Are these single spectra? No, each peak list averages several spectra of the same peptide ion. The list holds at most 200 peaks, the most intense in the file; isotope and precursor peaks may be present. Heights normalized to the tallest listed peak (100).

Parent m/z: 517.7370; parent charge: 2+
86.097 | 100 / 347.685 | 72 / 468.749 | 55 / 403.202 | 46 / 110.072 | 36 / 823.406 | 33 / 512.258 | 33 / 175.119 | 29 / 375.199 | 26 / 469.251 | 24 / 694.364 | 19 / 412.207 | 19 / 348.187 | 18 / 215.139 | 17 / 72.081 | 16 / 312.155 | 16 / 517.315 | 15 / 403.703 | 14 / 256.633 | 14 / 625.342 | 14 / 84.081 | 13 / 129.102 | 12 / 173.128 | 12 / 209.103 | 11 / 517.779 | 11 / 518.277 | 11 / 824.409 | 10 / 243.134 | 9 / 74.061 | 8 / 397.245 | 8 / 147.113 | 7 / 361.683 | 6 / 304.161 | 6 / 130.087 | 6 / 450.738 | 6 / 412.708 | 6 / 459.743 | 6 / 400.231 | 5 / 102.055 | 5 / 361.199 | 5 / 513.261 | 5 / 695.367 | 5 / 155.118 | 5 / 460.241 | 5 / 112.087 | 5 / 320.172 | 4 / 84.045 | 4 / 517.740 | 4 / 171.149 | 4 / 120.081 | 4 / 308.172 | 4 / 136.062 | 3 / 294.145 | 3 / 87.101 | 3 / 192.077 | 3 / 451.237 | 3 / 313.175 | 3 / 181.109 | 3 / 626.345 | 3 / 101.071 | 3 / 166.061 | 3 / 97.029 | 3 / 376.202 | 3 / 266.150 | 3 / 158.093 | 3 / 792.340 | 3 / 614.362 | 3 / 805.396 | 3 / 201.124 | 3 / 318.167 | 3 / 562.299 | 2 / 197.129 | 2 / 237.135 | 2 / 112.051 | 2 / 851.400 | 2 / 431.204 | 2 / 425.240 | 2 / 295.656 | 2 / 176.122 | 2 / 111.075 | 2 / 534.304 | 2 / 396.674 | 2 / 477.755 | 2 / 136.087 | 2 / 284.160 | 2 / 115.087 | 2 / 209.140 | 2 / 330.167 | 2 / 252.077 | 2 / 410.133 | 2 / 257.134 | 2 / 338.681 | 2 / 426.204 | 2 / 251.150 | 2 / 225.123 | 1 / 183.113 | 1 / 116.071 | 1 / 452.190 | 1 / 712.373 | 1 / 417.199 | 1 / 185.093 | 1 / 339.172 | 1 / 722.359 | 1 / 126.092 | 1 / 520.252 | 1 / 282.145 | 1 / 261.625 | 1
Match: IES[Phospho]LHAER
How sure: almost certain, 99%
Alternative assignments: none
Calculated monoisotopic mass: 1033.4594 Da; Protein: Chromosome partition protein MukB (mukB, P22523); Position in protein: 787-794; Order taken from the database: I1-E2
Ion assignments: 86.10 [imm L/I] | 347.69 [y6-H3PO4++] | 468.75 [parent-H3PO4++] | 110.07 [imm H] | 823.41 [y7-H3PO4] | 512.26 [y4] | 175.12 [y1] | 375.20 [y3] | 469.25 [parent-H3PO4++ isotope] | 694.36 [y6-H3PO4] | 412.21 [y7-H3PO4++] | 348.19 [y6-H3PO4++ isotope] | 215.14 [a2] | 312.16 [b3-H3PO4] | 256.63 [y4++] | 625.34 [y5] | 209.10 [internal-HA] | 824.41 [y7-H3PO4 isotope] | 243.13 [b2] | 304.16 [y2] | 412.71 [y7-H3PO4++ isotope] | 102.06 [imm E] | 513.26 [y4 isotope] | 695.37 [y6-H3PO4 isotope] | 112.09 [imm R-NH3] | 84.05 [imm E-H2O] | 517.74 [parent++] | 87.10 [imm L/I isotope] | 451.24 [internal-LHAE] | 313.18 [y5++] | 181.11 [internal-HA-CO] | 626.35 [y5 isotope] | 376.20 [y3 isotope] | 158.09 [y1-NH3] | 792.34 [y6] | 562.30 [b5-H3PO4] | 425.24 [b4-H3PO4] | 176.12 [y1 isotope] | 111.08 [imm H isotope] | 396.67 [y6++] | 410.13 [b3] | 257.13 [y4++ isotope] | 251.15 [internal-LH] | 225.12 [b2-H2O] | 452.19 [y7-H2O++]

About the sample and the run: Origin (species): Escherichia coli. The peptide ions were fragmented by HCD.